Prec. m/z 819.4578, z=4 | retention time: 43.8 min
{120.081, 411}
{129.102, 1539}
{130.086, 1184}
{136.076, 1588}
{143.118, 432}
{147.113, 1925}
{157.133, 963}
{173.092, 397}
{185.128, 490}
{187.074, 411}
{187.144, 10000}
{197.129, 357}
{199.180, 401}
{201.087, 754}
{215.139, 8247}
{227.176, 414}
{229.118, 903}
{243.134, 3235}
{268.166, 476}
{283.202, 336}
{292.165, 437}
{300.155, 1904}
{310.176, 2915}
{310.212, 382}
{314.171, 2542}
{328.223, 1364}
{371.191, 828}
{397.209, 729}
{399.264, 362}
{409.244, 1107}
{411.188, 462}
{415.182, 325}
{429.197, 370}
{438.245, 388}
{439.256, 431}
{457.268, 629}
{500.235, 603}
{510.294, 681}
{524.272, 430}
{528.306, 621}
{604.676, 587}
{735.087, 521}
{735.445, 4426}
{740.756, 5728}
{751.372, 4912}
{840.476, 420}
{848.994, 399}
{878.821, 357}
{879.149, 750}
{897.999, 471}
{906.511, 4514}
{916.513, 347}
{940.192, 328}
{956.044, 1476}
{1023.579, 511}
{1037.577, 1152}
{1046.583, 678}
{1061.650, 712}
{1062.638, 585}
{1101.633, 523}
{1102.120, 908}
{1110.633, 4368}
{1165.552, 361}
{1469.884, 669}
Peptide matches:
* TLLEAIDAIDPPSRPTDKPLRLPLQDVYK: 90%
Formula: C148H244N38O45; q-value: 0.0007; Neutral mass: 3273.802 Da; Order not fixed by the main ion series: T1-L2, A8-D10, P11-D17, K18-Q25
Labelled peaks: 129.102 [y1-H2O+]; 130.086 [y1-NH3+]; 136.076 [immonium Y]; 147.113 [y1+]; 157.133 [int AI-CO]; 173.092 [int EA-CO]; 185.128 [int AI]; 187.144 [a2+]; 197.129 [b2-H2O+]; 199.180 [int LL-CO]; 201.087 [int EA]; 215.139 [b2+]; 227.176 [int LL]; 229.118 [int ID]; 243.134 [int LE]; 292.165 [y2-H2O+]; 300.155 [int AID]; 310.176 [y2+]; 310.212 [b3-H2O+]; 314.171 [int LEA]; 328.223 [b3+]; 371.191 [int AIDA]; 397.209 [int AIDP]; 409.244 [y3+]; 415.182 [int DAID]; 429.197 [int EAID]; 438.245 [int PPSR]; 439.256 [b4-H2O+]; 457.268 [b4+]; 510.294 [b5-H2O+]; 524.272 [y4+]; 528.306 [b5+]; 735.445 [y12++]; 740.756 [y19+++]; 840.476 [y22+++]; 878.821 [y23+++]; 879.149 [y23+++ iso1]; 916.513 [y24+++]; 940.192 [y25+++]; 1101.633 [y19-H2O++]; 1102.120 [y19-NH3++]; 1110.633 [y19++]; 1469.884 [y12+]

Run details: Sample conditions: organism: Alternaria alternata; material: resting conidia. The enzyme used for digestion was trypsin. Mass spectrometer: Q Exactive.